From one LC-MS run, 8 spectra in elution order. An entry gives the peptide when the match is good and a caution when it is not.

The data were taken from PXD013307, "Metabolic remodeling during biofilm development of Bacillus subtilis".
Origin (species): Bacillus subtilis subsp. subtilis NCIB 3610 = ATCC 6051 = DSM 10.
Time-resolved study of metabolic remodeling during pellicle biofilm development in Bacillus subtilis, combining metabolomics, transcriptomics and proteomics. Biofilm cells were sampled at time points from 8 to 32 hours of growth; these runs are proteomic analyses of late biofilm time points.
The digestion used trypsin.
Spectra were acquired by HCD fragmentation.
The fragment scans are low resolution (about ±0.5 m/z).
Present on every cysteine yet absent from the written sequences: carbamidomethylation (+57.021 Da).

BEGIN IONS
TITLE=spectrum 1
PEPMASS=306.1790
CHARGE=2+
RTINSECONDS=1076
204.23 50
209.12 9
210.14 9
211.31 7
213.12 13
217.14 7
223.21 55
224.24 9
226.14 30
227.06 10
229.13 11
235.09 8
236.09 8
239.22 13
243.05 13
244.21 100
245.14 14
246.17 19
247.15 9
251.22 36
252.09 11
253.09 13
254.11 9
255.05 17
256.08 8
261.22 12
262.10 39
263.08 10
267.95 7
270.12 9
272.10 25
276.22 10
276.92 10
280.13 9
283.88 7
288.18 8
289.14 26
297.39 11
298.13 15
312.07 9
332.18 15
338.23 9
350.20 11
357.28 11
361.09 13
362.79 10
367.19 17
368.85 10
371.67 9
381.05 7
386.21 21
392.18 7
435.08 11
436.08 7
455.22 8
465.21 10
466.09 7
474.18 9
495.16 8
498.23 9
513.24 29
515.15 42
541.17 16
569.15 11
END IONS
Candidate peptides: none found
Observed mass: 610.343 Da

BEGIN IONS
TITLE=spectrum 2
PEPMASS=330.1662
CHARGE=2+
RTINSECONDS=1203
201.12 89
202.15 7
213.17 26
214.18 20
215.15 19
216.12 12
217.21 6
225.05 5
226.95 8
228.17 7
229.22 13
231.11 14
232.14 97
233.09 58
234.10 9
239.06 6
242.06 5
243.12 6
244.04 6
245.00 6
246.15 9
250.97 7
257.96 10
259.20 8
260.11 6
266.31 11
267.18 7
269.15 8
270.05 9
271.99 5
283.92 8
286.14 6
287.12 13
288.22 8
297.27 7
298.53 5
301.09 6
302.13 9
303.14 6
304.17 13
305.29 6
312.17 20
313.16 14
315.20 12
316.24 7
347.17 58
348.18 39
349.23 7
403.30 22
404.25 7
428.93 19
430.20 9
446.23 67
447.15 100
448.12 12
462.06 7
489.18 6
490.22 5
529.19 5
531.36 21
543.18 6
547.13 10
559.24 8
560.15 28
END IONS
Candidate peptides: no confident match
Observed mass: 658.318 Da

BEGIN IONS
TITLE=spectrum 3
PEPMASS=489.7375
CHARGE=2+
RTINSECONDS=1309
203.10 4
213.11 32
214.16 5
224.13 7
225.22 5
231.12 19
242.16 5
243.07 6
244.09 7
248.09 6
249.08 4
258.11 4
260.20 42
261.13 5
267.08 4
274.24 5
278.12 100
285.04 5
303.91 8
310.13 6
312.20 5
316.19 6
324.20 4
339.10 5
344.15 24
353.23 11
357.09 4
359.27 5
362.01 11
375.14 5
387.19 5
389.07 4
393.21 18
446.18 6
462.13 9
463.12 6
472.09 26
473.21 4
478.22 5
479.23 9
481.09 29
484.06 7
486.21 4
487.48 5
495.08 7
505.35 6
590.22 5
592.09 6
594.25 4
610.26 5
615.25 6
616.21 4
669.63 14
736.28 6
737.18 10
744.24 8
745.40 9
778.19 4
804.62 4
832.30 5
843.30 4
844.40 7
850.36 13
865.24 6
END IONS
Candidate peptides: no peptide assigned
Observed mass: 977.460 Da

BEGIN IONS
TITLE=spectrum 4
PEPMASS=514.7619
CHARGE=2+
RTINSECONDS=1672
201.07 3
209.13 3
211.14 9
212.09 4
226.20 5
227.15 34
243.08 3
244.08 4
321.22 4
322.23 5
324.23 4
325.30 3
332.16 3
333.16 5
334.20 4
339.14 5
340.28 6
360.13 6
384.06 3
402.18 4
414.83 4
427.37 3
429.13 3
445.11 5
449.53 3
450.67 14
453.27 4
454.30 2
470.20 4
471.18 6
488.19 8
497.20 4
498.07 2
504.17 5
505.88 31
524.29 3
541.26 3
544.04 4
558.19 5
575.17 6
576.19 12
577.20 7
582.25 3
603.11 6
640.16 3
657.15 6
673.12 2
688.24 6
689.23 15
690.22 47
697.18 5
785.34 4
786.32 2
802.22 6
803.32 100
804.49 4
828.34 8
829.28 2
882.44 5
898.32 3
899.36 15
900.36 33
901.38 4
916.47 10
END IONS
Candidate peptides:
- SLMDHLGAGK - leaning, 75%
Observed mass: 1027.509 Da
Ion assignments:
b_2+: 201.07
b_4-H2O+: 429.13
precursor-H2O++: 505.88
y_6+: 582.25
y_8+: 828.34
y_8+ isotope: 829.28
b_9+: 882.44

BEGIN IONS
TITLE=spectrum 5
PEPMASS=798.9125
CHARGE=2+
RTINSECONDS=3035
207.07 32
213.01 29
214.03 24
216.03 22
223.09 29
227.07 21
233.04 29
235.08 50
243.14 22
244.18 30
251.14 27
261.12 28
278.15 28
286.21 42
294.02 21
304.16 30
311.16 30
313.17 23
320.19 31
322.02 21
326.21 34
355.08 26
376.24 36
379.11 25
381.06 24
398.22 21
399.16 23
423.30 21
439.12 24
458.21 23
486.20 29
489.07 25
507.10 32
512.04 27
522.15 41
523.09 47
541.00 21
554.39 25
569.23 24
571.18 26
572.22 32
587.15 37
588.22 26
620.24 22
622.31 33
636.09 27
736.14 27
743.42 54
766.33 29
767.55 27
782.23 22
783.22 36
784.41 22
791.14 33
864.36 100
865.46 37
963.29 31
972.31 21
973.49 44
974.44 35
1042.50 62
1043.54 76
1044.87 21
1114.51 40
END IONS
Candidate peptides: not identified
Observed mass: 1595.810 Da

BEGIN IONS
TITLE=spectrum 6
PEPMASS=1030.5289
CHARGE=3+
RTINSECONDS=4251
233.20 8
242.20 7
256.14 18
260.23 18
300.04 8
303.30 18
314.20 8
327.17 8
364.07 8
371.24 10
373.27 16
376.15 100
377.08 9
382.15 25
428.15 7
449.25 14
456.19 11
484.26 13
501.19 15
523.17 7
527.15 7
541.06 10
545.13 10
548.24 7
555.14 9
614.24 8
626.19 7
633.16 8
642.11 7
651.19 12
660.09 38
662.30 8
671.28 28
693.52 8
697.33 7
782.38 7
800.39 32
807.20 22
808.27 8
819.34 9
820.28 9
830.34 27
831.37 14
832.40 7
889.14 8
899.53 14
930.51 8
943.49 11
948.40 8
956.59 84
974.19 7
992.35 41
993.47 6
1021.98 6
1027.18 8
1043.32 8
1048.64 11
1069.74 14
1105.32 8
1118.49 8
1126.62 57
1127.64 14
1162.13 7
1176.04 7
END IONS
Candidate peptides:
- KQLDEASSAIDNLVTSWLAVEGDVVSQSK - leaning, 80%
Observed mass: 3088.565 Da
Ion assignments:
y_4+: 449.25
y_5+: 548.24
b_5+: 614.24
b_13++: 693.52
y_8+: 819.34
y_9+: 948.40
b_19++: 1021.98
y_11+: 1118.49

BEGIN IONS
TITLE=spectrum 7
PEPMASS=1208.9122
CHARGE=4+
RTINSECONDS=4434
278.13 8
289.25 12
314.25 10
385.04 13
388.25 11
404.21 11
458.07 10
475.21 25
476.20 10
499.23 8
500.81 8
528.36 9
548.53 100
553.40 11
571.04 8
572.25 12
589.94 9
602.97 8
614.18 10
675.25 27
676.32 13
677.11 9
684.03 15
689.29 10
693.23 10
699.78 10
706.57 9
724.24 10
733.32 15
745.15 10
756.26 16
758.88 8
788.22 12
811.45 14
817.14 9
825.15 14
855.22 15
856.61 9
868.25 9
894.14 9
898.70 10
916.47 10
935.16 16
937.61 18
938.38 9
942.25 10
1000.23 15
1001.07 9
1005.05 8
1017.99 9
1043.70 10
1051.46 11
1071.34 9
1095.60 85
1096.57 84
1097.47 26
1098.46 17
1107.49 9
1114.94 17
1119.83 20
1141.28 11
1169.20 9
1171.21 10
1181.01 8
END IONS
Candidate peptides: unidentified
Observed mass: 4831.620 Da

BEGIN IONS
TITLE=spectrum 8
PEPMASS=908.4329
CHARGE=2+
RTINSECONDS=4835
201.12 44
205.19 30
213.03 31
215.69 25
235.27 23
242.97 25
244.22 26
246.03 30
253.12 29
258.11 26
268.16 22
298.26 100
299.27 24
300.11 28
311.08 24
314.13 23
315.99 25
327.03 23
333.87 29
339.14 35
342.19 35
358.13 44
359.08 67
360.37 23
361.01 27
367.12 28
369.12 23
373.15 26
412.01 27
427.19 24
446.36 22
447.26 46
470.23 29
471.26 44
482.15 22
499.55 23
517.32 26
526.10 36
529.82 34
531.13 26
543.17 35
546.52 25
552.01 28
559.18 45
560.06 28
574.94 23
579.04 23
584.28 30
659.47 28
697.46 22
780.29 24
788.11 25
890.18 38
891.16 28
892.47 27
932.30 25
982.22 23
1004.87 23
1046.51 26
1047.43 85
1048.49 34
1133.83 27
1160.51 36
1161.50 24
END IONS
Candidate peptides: no reliable match
Observed mass: 1814.851 Da